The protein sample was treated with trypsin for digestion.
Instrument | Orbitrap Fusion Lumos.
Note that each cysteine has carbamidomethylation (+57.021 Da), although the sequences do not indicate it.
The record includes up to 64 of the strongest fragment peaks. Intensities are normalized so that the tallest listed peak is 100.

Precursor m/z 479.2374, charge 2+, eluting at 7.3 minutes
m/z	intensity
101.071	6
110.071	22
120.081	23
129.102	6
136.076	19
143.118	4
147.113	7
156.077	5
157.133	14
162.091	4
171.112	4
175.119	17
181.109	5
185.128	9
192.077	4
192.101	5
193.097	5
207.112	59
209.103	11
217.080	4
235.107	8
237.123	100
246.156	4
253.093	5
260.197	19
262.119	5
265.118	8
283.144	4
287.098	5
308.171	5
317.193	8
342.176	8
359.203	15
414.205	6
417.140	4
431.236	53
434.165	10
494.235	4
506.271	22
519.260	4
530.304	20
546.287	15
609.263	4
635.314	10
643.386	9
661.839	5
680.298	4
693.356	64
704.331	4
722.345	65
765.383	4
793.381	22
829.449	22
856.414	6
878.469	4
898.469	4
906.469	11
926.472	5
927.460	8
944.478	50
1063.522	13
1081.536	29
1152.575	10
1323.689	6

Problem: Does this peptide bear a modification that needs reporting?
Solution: None to report.

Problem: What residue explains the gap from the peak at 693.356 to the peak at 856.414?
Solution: The two peaks differ by 163.058; this matches tyrosine (Y), residue mass 163.063.

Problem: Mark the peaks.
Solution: y1 +K 147.113; y2 +L 260.197; y5 +NGD 546.287; y6 +F 693.356; y7 +Y 856.414; b2 +TY 265.118; y1-H2O 129.102; a2 237.123; internal-NGD 287.098; internal-FNGD 434.165; imm(F) 120.081; imm(Y) 136.076

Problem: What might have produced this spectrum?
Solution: TYFNGDLK
Confidence in the match: confident